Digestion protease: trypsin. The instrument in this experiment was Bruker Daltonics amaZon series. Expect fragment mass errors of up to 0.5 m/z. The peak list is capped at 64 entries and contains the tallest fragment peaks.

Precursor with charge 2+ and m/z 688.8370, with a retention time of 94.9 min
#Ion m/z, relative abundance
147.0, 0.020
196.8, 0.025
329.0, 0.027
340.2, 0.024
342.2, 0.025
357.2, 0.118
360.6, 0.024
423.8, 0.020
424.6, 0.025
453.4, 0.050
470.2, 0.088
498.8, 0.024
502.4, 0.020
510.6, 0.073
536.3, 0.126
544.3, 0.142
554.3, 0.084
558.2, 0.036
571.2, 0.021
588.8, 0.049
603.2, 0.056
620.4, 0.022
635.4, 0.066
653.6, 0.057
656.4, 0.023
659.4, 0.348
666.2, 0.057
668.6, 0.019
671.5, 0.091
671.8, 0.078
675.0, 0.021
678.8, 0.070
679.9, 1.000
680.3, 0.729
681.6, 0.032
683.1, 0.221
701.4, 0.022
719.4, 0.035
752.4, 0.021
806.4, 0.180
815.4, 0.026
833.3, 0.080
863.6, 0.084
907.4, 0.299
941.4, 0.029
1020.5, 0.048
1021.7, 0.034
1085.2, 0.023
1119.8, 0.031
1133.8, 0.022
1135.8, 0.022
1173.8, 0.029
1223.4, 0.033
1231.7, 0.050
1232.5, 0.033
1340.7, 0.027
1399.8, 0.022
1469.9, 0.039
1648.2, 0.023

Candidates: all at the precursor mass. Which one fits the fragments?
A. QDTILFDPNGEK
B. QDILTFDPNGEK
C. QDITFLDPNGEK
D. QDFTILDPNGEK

QDILTFDPNGEK, candidate B. How many b and y ions does each candidate match? 7 for A, 12 for B, 8 for C and 5 for D.

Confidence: 0.99
Peak labels:
mz,ion
147.0,y1
340.2,b3-NH3
357.2,b3
453.4,b4-NH3
470.2,b4
544.3,y5
554.3,b5-NH3
659.4,y6
679.9,precursor-H2O^2+
701.4,b6-NH3
806.4,y7
815.4,b7-H2O
833.3,b7
907.4,y8
1020.5,y9
1021.7,y9 13C
1231.7,y11-NH3